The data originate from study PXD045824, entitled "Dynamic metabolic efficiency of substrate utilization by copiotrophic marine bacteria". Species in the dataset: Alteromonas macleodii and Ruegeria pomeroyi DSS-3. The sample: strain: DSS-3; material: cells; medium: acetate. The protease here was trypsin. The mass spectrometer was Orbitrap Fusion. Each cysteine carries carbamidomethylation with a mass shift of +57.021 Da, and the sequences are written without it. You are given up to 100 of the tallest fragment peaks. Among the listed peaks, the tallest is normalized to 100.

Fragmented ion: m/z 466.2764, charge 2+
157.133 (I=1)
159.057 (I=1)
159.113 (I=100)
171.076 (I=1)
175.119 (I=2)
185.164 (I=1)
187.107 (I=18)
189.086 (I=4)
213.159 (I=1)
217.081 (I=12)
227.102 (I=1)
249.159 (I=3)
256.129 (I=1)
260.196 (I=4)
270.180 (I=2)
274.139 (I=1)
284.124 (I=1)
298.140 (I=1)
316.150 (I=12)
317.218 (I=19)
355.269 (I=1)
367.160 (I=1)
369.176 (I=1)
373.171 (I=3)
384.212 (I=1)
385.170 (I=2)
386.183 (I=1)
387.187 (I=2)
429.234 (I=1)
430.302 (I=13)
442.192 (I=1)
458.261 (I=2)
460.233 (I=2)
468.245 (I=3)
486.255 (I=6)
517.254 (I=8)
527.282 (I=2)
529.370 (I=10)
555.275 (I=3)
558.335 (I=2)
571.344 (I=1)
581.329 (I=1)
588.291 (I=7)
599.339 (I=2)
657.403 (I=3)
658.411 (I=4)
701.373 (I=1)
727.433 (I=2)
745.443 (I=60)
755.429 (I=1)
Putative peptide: SVSEVIGLK [99%]
Modifications: none; Molecular formula: C41H74N10O14; Monoisotopic mass: 930.5386 Da; Precursor mass error: -0.4 ppm; Explained intensity: 80%; Backbone bonds with an ion: 6 of 8; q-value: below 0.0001; Organism: Ruegeria pomeroyi; Observed mass: 930.538 Da; Order taken from the database: S1-V2, L8-K9
Peak identities:
| m/z | ion |
|---|---|
| 159.113 | a2 |
| 185.164 | int VI-CO |
| 187.107 | b2 |
| 189.086 | int SE-CO |
| 213.159 | int VI |
| 217.081 | int SE |
| 256.129 | b3-H2O |
| 260.196 | y2 |
| 270.180 | int VIG |
| 274.139 | b3 |
| 298.140 | int VSE-H2O |
| 316.150 | int VSE |
| 317.218 | y3 |
| 385.170 | b4-H2O |
| 429.234 | int SEVI |
| 430.302 | y4 |
| 529.370 | y5 |
| 658.411 | y6 |
| 727.433 | y7-H2O |
| 745.443 | y7 |